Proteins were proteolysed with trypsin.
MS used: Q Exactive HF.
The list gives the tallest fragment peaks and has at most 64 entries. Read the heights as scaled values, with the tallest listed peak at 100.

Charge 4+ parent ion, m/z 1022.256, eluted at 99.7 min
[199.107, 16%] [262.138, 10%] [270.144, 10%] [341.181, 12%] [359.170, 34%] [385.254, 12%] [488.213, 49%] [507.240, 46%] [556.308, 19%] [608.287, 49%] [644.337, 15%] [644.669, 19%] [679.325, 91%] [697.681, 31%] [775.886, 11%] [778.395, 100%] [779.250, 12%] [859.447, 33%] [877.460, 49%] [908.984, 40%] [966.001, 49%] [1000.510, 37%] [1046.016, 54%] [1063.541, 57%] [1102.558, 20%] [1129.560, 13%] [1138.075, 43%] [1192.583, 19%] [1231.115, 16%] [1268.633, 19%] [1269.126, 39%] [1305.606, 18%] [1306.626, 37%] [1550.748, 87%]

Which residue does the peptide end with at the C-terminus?
Lysine (K)

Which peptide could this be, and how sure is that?
TPAASKPVQSVVAHQSEVNC[Carbamidomethyl]LAFNPFNEWVVATGSTDK
Assignment confidence: 99%
Close rivals: n/a

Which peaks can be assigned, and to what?
b2 199.107
y2 262.138
b3 270.144
b4 341.181
internal FNP 359.170
internal PFNE 488.213
y5 507.240
b6 556.308
y6 608.287
b19^3+ 644.337
b19^3+ isotope 644.669
y7 679.325
b20^3+ 697.681
y8 778.395
b17^2+ 859.447
y9 877.460
b18^2+ 908.984
b19^2+ 966.001
b20^2+ 1046.016
y10 1063.541
b21^2+ 1102.558
b22-NH3^2+ 1129.560
b22^2+ 1138.075
y11 1192.583
b24^2+ 1268.633
b24^2+ isotope 1269.126
y12 1306.626
y14 1550.748

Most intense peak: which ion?
For m/z 778.395, the assignment is y8: the last 8 residues (VATGSTDK), charge 1+.

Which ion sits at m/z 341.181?
The identity of the m/z 341.181 peak is b4: the first 4 residues (TPAA), charge 1+.